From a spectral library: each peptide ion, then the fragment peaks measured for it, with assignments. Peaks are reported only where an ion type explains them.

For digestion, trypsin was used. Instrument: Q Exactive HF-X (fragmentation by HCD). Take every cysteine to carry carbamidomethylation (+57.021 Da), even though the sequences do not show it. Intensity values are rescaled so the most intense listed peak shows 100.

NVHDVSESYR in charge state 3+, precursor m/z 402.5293
102.057=33.6 (immonium E)
110.073=21.9 (immonium H)
136.078=16.6 (immonium Y)
175.121=100.0 (y1)
186.126=40.6 (a2)
214.121=14.3 (b2)
338.187=23.6 (y2)
425.220=85.4 (y3)
466.210=33.0 (b4)
536.254=20.1 (y4-H2O)
554.264=36.0 (y4)
641.300=21.3 (y5)
Confidence: firm

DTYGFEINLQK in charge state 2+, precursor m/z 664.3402
120.083=18.1 (immonium F)
129.104=14.8 (y1-H2O)
130.088=5.2 (y1-NH3)
136.078=100.0 (immonium Y)
147.115=11.4 (y1)
189.089=23.8 (a2)
193.099=3.2 (int(YG-CO))
199.074=6.1 (b2-H2O)
205.100=3.2 (int(GF))
217.085=18.4 (b2)
221.095=7.3 (int(YG))
228.137=3.6 (int(IN))
257.164=5.2 (y2-H2O)
258.147=7.3 (y2-NH3)
275.175=8.6 (y2)
277.122=3.8 (int(FE))
334.144=9.6 (int(GFE))
362.139=13.0 (b3-H2O)
388.261=8.6 (y3)
437.172=7.7 (b4)
485.276=3.5 (y4-NH3)
497.209=3.1 (int(YGFE))
502.305=18.2 (y4)
615.391=17.4 (y5)
744.435=24.9 (y6)
891.503=17.2 (y7)
948.527=47.0 (y8)
1111.591=13.3 (y9)
Confidence: firm

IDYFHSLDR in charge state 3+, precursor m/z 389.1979
110.073=62.3 (immonium H)
120.083=55.1 (immonium F)
136.078=29.3 (immonium Y)
175.121=53.9 (y1)
201.126=19.5 (a2)
229.121=10.8 (b2)
251.106=83.5 (int(DY-CO))
257.143=7.4 (int(FH-CO))
273.123=6.3 (y2-NH3)
279.101=28.0 (int(DY))
285.138=17.9 (int(FH))
290.149=7.2 (y2)
305.163=24.0 (y5-H2O(2+))
314.168=79.7 (y5(2+))
378.698=16.0 (y6-H2O(2+))
403.235=18.8 (y3)
448.205=5.1 (int(YFH))
469.235=17.5 (y7(2+))
490.268=100.0 (y4)
517.746=8.3 (y8-H2O(2+))
526.750=46.7 (y8(2+))
535.236=5.1 (int(YFHS))
609.320=8.1 (y5-H2O)
627.329=81.0 (y5)
774.399=42.1 (y6)
Confidence: firm

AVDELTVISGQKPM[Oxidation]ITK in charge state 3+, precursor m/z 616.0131
129.104=3.7 (y1-H2O)
143.120=100.0 (a2)
147.115=4.2 (y1)
171.115=34.9 (b2)
173.131=5.4 (int(TV-CO))
201.126=6.9 (int(TV))
215.105=3.6 (int(VD))
215.142=3.8 (int(LT))
217.085=5.4 (int(DE-CO))
245.080=21.6 (int(DE))
248.163=6.9 (y2)
286.144=11.5 (b3)
358.164=10.2 (int(DEL))
415.188=6.3 (b4)
459.214=10.3 (int(DELT))
503.281=5.5 (y9(2+))
559.823=11.5 (y10(2+))
605.340=14.6 (y5)
609.360=6.7 (y11(2+))
627.883=4.6 (y12-CH4SO(2+))
659.883=17.2 (y12(2+))
684.426=3.6 (y13-CH4SO(2+))
716.425=10.7 (y13(2+))
733.432=4.2 (y6)
780.949=5.8 (y14(2+))
806.459=11.3 (y15-CH4SO(2+))
838.461=25.2 (y15(2+))
918.518=9.1 (y8)
941.552=8.8 (y9-CH4SO)
1005.553=23.5 (y9)
1054.635=7.2 (y10-CH4SO)
1118.638=16.7 (y10)
1217.707=4.8 (y11)
1318.758=3.2 (y12)
Confidence: firm